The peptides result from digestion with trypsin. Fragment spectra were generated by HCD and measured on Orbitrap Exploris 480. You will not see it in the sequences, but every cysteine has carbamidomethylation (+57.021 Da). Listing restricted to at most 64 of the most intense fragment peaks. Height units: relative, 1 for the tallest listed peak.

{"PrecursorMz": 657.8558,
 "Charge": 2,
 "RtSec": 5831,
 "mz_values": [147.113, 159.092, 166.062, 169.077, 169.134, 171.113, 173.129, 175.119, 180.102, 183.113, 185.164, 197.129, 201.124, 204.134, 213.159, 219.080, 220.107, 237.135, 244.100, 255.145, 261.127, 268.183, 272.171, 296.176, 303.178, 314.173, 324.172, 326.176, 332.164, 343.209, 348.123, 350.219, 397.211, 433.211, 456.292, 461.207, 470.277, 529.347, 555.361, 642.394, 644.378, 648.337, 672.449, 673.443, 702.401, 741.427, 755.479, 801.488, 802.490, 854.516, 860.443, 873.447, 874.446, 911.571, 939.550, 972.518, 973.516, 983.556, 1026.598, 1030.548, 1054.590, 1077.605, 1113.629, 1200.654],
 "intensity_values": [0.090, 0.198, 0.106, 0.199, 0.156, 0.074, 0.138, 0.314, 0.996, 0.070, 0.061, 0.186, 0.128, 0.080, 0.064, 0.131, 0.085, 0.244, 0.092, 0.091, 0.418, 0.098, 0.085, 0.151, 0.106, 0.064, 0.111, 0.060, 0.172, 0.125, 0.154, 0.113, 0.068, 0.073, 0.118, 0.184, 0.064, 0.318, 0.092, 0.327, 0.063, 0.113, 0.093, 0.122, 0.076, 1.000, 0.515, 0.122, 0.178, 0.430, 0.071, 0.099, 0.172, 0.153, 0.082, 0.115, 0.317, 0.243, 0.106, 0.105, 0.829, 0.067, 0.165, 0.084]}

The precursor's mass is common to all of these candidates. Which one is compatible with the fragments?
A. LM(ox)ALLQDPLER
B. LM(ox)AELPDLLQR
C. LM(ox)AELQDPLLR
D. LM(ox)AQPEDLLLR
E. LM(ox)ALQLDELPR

Option B: LM(ox)AELPDLLQR. Compare the matched b and y ions: 5 for A, 11 for B, 8 for C, 5 for D and 6 for E.

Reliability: 99%
Peak assignments:
mz,ion
175.119,y1
197.129,b2-CH4SO
261.127,b2
303.178,y2
314.173,y5-NH3²⁺
332.164,b3
348.123,internal M(ox)AE
397.211,b4-CH4SO
433.211,a4
461.207,b4
529.347,y4
644.378,y5
741.427,y6
854.516,y7
983.556,y8
1054.590,y9